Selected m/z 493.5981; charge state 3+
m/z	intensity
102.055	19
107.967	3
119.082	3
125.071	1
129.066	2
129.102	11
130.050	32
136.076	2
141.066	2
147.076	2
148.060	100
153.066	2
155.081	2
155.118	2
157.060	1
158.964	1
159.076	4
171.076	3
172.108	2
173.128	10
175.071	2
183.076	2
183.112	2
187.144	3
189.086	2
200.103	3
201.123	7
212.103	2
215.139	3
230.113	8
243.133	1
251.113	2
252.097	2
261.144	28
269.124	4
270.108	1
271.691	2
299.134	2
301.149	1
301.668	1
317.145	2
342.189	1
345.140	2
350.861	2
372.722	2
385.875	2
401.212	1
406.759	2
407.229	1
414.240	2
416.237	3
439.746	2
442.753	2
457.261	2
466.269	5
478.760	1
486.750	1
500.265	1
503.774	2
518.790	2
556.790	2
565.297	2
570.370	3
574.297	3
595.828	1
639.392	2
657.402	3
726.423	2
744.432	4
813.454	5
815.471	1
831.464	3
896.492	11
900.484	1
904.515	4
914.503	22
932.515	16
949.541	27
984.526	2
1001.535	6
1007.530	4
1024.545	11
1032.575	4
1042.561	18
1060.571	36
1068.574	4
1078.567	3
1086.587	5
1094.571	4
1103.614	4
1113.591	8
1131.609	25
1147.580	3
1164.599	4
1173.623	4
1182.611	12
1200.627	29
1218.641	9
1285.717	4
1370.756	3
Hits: {"AKRTLSSSTQASIE": "50%", "AKRTLSSSTQASLE": "50%"}
Neutral mass: 1477.772 Da
Peak annotations, assuming the first: 148.06: y1, 261.14: y2, 570.37: b5, 657.40: b6, 744.43: b7, 372.72: b7²⁺, 831.46: b8, 416.24: b8²⁺, 932.52: b9, 1060.57: b10, 1131.61: b11, 1218.64: b12, 130.05: y1-H2O, 243.13: y2-H2O, 183.11: b2-NH3, 639.39: b6-H2O, 726.42: b7-H2O, 813.45: b8-H2O, 407.23: b8-H2O²⁺, 914.50: b9-H2O, 1042.56: b10-H2O, 1113.59: b11-H2O, 1200.63: b12-H2O, 904.52: a9, 1032.58: a10, 1103.61: a11, 141.07: internal AS-H2O, 147.08: internal SS-CO, 157.06: internal SS-H2O, 159.08: internal AS, 171.08: internal ST-H2O, 172.11: internal QA-CO, 173.13: internal LS-CO, 175.07: internal SS, 187.14: internal TL-CO, 189.09: internal ST, 200.10: internal QA, 201.12: internal LS, 212.10: internal TQ-H2O, 215.14: internal TL, 230.11: internal TQ, 299.13: internal STQ-H2O, 301.15: internal TQA, 317.15: internal STQ, 102.06: E immonium

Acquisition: The biological material was derived from Homo sapiens. The sample: strain: HEK 293T cells (expression host); material: purified recombinant Sgk3 protein; extract: GluC digest. The proteins were cleaved with Glu-C. Spectrometer: Q Exactive. Where isotope peaks gave a fragment's charge, it was converted to its singly charged m/z.